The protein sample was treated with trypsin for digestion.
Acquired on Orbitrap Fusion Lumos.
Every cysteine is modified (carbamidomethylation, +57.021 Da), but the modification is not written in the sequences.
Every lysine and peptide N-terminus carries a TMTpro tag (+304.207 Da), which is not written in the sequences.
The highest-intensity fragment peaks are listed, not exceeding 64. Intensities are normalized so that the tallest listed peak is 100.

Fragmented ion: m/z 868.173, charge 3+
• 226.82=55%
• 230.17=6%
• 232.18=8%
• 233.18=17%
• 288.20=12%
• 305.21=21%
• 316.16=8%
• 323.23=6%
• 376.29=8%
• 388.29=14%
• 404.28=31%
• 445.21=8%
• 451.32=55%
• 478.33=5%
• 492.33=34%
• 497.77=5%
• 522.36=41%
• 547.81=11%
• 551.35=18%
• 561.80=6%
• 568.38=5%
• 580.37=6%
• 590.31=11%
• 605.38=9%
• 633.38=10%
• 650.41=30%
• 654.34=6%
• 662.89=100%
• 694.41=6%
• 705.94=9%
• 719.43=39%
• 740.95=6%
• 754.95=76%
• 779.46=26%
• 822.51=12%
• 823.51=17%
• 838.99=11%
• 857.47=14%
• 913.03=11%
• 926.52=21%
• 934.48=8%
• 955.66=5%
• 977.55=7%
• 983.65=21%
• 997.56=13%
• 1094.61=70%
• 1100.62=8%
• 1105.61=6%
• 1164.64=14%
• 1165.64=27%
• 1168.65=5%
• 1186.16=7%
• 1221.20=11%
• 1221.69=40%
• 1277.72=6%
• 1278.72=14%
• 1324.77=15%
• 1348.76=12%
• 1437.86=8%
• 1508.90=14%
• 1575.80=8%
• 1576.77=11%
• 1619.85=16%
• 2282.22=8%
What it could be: {"VFKPEDIAPAFEQAK": 0.99}
Modifications: only the fixed ones; Calculated mass: 2601.4988 Da; Matched intensity: 67%; Backbone bonds with an ion: 13 of 14; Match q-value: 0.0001; Order not fixed by the main ion series: P4-E5
Peak labels:
ion	m/z
cleaved tag	305.21
int(PAF)	316.16
a1	376.29
b1	404.28
int(PAFE)	445.21
y1	451.32
b3++	492.33
y2	522.36
y7++	547.81
b2	551.35
int(FK)	580.37
b5++	605.38
y3-NH3	633.38
y3	650.41
b6++	662.89
b7++	719.43
b8++	754.95
y4	779.46
b10++	838.99
y5	926.52
a3	955.66
b3	983.65
y6	997.56
y7	1094.61
y8	1165.64
y9	1278.72
b6	1324.77
b7	1437.86
b8	1508.90
y12	1619.85